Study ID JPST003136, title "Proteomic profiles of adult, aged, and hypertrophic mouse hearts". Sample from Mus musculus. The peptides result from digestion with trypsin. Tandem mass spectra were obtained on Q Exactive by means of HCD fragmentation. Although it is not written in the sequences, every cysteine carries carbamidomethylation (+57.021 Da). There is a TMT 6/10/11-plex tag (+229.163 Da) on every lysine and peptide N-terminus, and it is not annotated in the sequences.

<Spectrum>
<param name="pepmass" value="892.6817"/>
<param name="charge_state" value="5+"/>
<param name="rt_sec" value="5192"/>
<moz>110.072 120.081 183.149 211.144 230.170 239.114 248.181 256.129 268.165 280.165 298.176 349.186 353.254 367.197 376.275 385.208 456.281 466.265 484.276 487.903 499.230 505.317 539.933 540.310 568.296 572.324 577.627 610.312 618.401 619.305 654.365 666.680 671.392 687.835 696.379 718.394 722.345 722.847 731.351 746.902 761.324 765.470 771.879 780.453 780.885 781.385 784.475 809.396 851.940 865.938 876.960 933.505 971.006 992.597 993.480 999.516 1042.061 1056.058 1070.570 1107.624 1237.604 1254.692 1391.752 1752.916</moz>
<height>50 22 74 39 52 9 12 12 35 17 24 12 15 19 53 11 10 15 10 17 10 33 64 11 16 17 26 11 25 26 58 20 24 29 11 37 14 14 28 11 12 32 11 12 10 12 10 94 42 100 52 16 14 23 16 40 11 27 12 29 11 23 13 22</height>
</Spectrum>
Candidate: YRGEEEPFHSVGLPIGLPLSSVIPYTHFDVQFLEK
Confidence: 99%
Mods: only the fixed ones
Molecular formula: C204[13C]8H318N46[15N]2O57
Calculated mass: 4458.3670 Da
Precursor error: +1.2 ppm
Protein: Myomesin 2 (Myom2, Q14BI5)
Stretches of unproven order: Y1-E6, P7-F8, P14-I15, P18-V22, P24-Y25, V30-Q31
Ion assignments: y1 at 376.275, y2 at 505.317, y3 at 618.401, y4 at 765.470, y6 at 992.597, y7 at 1107.624, y8 at 1254.692, y9 at 1391.752, y9²⁺ at 696.379, y10²⁺ at 746.902, y12 at 1752.916, y12²⁺ at 876.960, y13²⁺ at 933.505, b6 at 993.480, b8 at 1237.604, b8²⁺ at 619.305, b9²⁺ at 687.835, b10²⁺ at 731.351, b10³⁺ at 487.903, b11²⁺ at 780.885, b12²⁺ at 809.396, b12³⁺ at 539.933, b13²⁺ at 865.938, b13³⁺ at 577.627, b15²⁺ at 971.006, b16²⁺ at 999.516, b16³⁺ at 666.680, b17²⁺ at 1056.058, b10-H2O²⁺ at 722.345, b11-H2O²⁺ at 771.879, internal LP-CO at 183.149, internal LP at 211.144, internal TH at 239.114, internal GLP at 268.165, internal PLS-H2O at 280.165, internal PLS at 298.176, internal PLSS at 385.208, internal PLSSV at 484.276, internal PYTH at 499.230, internal PYTHFD at 761.324, H immonium at 110.072, F immonium at 120.081, cleaved tag at 230.170, b10-H2O²⁺+i at 722.847, b11²⁺+i at 781.385